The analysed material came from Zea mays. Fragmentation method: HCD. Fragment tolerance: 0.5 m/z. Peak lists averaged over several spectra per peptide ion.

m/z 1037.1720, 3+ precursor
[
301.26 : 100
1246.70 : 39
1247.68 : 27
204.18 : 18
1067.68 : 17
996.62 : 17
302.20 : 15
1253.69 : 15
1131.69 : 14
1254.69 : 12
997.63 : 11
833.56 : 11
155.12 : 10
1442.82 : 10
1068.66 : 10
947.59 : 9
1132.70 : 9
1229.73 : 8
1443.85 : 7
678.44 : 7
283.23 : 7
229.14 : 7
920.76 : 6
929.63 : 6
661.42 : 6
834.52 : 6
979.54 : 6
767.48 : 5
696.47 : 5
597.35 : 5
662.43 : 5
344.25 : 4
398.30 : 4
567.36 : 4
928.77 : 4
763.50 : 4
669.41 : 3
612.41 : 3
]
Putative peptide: GPLENLADHLADPVNN(+0.98)NAWAYATNFVPGK (very low); alternatively GPLENLADHLADPVN(+0.98)NNAWAYATNFVPGK (very low); alternatively GPLENLADHLADPVNNN(+0.98)AWAYATNFVPGK (very low); alternatively GPLENLADHIADPVNNN(+0.98)AWAYATNFVPGK (very low)
Assignments, taking the likeliest candidate: 155.12 [b2], 204.18 [y2], 283.23 [y3-H2O], 301.26 [y3], 661.42 [y6], 678.44 [b7-NH3], 767.48 [y21 3+], 833.56 [y8], 947.59 [b9], 979.54 [y9-NH3], 996.62 [y9], 997.63 [y9 13C], 1067.68 [y10], 1068.66 [y10 13C], 1131.69 [b11], 1132.70 [b11 13C], 1229.73 [b12-NH3], 1246.70 [b12], 1247.68 [b12 13C], 1253.69 [y11], 1254.69 [y11 13C], 1442.82 [b14], 1443.85 [b14 13C]